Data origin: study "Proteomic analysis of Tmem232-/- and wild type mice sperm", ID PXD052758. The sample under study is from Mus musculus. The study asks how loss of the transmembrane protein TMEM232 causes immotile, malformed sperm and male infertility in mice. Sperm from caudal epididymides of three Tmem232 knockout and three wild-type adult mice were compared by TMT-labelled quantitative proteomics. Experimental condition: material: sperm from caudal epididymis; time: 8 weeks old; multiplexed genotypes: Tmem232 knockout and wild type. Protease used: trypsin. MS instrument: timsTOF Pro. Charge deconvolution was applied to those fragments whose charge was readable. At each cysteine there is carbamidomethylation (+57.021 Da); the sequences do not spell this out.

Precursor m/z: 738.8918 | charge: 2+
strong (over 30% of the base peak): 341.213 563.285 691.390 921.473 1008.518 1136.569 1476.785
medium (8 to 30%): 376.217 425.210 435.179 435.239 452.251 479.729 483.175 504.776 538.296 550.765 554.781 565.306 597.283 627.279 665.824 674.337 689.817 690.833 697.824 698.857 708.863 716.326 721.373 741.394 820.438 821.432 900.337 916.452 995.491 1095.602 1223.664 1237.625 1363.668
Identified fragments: 563.285 -> y4; 691.390 -> y5; 820.438 -> y6; 921.473 -> y7; 1008.518 -> y8; 1136.569 -> y9; 341.213 -> b3; 452.251 -> b4-NH3; 538.296 -> b5-H2O; 1476.785 -> precursor
Sequence: LQVQSTEKPQYR - 99%
Elemental formula: C64H105N19O21 | Mass error: -2.8 ppm | Measured neutral mass: 1475.769 Da | Stretches of unproven order: L1-V3, P9-R12